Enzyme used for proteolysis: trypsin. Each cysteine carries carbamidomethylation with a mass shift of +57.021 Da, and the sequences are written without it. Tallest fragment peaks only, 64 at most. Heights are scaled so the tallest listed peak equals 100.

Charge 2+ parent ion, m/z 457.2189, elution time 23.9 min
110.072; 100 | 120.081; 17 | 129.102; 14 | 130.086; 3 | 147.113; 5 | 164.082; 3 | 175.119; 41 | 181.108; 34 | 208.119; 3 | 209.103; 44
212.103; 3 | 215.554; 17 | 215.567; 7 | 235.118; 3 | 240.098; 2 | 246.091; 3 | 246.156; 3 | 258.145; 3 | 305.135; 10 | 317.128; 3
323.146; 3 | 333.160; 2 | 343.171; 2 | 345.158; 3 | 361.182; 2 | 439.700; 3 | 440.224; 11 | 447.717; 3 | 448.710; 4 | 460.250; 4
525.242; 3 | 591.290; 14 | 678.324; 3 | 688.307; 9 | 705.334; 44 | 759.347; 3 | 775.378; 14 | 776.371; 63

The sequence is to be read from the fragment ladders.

The uncharged mass of the precursor at m/z 457.2189 (2+) is 912.423 Da.

y-ion series, C-terminus onward, starting at 19.018 (water plus a proton):
y1 175.119: +156.101 = R
y ion 361.182: +186.063 = possibly W, or A + D, or E + G
y ion 460.250: +99.068 = V
y ion 591.290: +131.040 = M
y ion 705.334: +114.044 = N
y ion 776.371: +71.037 = A
Mass difference, last y ion to MH+: 137.06 = H

b series, reading in from the N-terminus, initial value a proton (1.007):
b2 209.103: +208.096 = possibly A + H
b3 323.146: +114.043 = N

These singly charged ions give only part of the sequence: HANMV[gap 186.063]R.

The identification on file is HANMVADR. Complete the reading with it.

- AD: calculated 186.064, observed 186.063
Its calculated mass is 912.424 Da, and the precursor gives 912.423.

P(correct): 0.99
Identified fragments:
mz,ion
110.072,immonium H
776.371,y7
705.334,y6
209.103,b2
175.119,y1
181.108,a2
591.290,y5
305.135,b3-H2O
688.307,y6-NH3
448.710,prec-NH3^2
460.250,y4
317.128,int(ANM)
759.347,y7-NH3
345.158,int(NMV)
323.146,b3
246.091,int(NM)
343.171,y3-H2O
361.182,y3